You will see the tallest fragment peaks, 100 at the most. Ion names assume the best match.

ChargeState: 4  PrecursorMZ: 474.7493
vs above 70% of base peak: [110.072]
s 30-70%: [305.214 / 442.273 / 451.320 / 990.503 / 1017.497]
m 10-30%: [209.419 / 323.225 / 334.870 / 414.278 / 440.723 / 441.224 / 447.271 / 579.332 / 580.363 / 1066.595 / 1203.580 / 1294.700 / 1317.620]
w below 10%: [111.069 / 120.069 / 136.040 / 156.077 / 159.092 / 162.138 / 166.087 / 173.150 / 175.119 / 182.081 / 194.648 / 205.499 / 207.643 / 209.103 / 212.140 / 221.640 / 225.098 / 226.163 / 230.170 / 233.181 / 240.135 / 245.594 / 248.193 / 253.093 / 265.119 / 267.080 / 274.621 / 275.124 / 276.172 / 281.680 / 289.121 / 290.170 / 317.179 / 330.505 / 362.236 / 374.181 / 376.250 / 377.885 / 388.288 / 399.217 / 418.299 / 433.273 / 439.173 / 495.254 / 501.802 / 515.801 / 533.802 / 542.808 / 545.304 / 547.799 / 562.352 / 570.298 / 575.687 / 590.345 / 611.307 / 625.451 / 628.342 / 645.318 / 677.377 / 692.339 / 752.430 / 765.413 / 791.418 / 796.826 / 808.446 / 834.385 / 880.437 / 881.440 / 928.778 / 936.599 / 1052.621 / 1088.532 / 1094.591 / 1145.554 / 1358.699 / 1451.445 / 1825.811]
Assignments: y1 at 451.32; y1^2 at 226.16; y2 at 580.36; y5 at 808.45; b1 at 442.27; b1^2 at 221.64; b2 at 579.33; b2^2 at 290.17; b3 at 765.41; b4 at 880.44; b4^2 at 440.72; b5 at 1017.50; b6 at 1088.53; b7 at 1145.55; y2-18 at 562.35; y2-18^2 at 281.68; y3-17 at 677.38; y5-17 at 791.42; a1 at 414.28; HA internal at 209.10; DH-28 internal at 225.10; DH internal at 253.09; HWD internal at 439.17; Imm-H at 110.07; Imm-W at 159.09; intact tag at 305.21
Peptide: [TMTpro]-HHWDHAGGNEK[TMTpro]
Conf.: confident, 99%
Molecular formula: C71[13C]14H124N22[15N]4O23
Calculated monoisotopic mass: 1894.9684 Da
Error: -0.1 ppm
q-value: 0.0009
Protein match: Hydroxyacylglutathione hydrolase, mitochondrial (HAGH, A0A9F5MRM4)
Residues: 55-65
Protein's organism: Python bivittatus
Measured neutral mass: 1894.968 Da
Specificity: one end was not made by the enzyme
Order not fixed by the main ion series: G8-N9

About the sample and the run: The sample comes from Python bivittatus. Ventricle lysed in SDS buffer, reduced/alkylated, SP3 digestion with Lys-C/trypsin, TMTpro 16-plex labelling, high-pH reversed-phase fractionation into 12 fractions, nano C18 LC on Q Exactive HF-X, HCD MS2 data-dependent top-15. Conditions of this sample: material: heart ventricle tissue; mixed: pooled feeding timepoints (TMT multiplex). Digest: trypsin. The instrument in this experiment was Q Exactive HF-X. Fragments with a clear isotope pattern were recalculated as singly charged ions.